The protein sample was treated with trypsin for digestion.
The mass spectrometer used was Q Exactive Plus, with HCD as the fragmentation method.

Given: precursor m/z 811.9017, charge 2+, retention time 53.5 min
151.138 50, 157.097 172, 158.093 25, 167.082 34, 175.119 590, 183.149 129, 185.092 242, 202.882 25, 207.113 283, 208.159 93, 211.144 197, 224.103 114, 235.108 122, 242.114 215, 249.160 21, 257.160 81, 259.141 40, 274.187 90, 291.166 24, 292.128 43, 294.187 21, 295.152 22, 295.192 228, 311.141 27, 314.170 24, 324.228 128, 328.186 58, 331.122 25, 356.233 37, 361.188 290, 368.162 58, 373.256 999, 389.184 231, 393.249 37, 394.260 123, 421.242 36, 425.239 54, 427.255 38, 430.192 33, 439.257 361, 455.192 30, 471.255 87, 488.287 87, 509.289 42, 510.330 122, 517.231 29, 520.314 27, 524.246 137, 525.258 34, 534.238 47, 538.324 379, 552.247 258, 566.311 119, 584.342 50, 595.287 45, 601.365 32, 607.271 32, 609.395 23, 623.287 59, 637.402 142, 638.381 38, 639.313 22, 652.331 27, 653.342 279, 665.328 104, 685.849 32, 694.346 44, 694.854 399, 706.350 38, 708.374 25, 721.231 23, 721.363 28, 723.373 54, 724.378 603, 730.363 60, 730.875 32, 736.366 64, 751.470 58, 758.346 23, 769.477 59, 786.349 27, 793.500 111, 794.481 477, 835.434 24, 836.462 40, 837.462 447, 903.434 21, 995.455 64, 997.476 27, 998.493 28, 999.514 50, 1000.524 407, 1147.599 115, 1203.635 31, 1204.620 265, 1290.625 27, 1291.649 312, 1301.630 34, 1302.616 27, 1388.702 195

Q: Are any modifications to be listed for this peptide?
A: Yep: a SILAC label on K16.

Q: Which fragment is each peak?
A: 151.138 y1 +K[+4.0251] | 208.159 y2 +G | 295.192 y3 +S | 394.260 y4 +V | 509.289 y5 +D | 566.311 y6 +G | 653.342 y7 +S | 724.378 y8 +A | 837.462 y9 +I | 1000.524 y10 +Y | 1147.599 y11 +F | 1204.620 y12 +G | 1291.649 y13 +S | 1388.702 y14 +P | 694.854 y14^2 | 730.363 y15^2 +A | 235.108 b2 +YA | 623.287 b6 | 786.349 b7 +Y | 685.849 y14-H2O^2 | 721.363 y15-H2O^2 | 207.113 a2 | 595.287 a6 | 224.103 int PSG-H2O | 242.114 int PSG | 292.128 int SGF | 368.162 int GFY | 389.184 int PSGF | 455.192 int SGFY | 552.247 int PSGFY | 665.328 int PSGFYI

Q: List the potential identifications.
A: YAPSGFYIASGDVSGK[+4.0251] (very strong)

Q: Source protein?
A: WD repeat-containing protein 1 (WDR1, O75083), residues 66 to 81.